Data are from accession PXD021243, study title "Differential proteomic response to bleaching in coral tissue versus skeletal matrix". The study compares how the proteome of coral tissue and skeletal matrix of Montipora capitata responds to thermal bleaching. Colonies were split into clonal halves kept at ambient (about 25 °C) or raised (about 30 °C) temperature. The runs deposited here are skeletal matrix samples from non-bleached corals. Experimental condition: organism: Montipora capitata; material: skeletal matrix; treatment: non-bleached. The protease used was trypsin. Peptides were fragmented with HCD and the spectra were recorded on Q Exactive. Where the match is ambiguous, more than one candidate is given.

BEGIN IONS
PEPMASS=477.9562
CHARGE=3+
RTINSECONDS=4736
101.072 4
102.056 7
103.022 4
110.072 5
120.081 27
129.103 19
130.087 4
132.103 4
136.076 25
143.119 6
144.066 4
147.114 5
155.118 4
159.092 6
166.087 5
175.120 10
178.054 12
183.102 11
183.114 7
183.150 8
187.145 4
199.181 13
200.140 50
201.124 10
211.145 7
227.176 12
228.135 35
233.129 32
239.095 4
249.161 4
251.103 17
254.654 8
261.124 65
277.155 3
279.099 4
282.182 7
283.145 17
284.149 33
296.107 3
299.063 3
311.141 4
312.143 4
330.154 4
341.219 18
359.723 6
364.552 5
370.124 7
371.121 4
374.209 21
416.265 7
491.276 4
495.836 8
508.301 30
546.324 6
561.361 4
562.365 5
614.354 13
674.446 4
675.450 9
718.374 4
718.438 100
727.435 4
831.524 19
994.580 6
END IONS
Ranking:
  NLLPYLPIPHVR | firm
Modified residues: none
Formula: C69H110N18O15
Calculated mass: 1430.8398 Da
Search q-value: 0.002
Neutral mass: 1430.847 Da
Residues the ladder does not order: N1-L2, P7-I8, P9-V11
Interpreted peaks: 718.44 [y6]; 261.12 [internal PY]; 200.14 [a2]; 228.14 [b2]; 233.13 [internal PY-CO]; 508.30 [y4]; 136.08 [imm(Y)]; 374.21 [internal LPY]; 831.52 [y7]; 341.22 [b3]; 199.18 [internal LL-CO]; 227.18 [internal LL]; 175.12 [y1]; 183.15 [internal LP-CO]; 254.65 [y4 2+]; 211.15 [internal LP]; 416.27 [y7 2+]; 994.58 [y8]; 359.72 [y6 2+]; 546.32 [y9 2+]; 364.55 [y9 3+]; 110.07 [imm(H)]; 491.28 [y4-NH3]; 249.16 [internal YL-CO]; 277.16 [internal YL]